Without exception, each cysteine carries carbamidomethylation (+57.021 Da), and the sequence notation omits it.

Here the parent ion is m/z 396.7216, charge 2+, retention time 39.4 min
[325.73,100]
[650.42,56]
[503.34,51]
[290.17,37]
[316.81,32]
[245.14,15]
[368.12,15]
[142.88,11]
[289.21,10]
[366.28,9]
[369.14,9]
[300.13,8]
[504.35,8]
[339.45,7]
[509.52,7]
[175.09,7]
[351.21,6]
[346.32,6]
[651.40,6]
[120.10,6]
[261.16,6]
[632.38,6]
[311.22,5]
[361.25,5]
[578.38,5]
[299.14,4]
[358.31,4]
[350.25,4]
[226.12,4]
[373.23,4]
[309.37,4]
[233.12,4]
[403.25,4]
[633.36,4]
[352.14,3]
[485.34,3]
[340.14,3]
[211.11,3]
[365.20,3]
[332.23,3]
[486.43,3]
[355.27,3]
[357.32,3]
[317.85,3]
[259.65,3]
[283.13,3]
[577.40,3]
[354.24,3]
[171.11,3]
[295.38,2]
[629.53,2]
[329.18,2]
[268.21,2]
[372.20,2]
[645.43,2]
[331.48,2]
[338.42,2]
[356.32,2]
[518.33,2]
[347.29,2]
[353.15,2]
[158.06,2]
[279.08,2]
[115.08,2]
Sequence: AAFLTNR 99%
Chemical formula: C35H57N11O10
Calculated mass: 791.4290 Da
Precursor error: -0.4 ppm
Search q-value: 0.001
Organism: Mesomycoplasma hyopneumoniae
Stretches of unproven order: none
Peak identities: 325.73 y5²⁺; 650.42 y5; 503.34 y4; 290.17 b3; 316.81 y5-H2O²⁺; 289.21 y2; 504.35 b5; 175.09 y1; 651.40 y5 iso1; 120.10 imm. F; 632.38 y5-H2O; 373.23 y3-NH3; 403.25 b4; 485.34 y4-H2O; 372.20 y3-H2O; 115.08 a2

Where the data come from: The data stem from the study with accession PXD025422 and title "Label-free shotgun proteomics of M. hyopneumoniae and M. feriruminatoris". The study covers Mesomycoplasma hyopneumoniae 232 and Mycoplasma feriruminatoris. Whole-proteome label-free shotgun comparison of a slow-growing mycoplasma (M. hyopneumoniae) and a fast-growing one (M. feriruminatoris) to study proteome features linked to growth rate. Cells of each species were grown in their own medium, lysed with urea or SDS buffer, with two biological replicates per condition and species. The sample: strain: 232; material: cells; medium: Hayflick medium without glucose with 0.5% sodium pyruvate; time: 48 h growth. Cleaved with trypsin. The spectra come from LTQ Orbitrap Velos, and fragmentation was by CID. Fragment masses are of low resolution, good to about 0.5 m/z.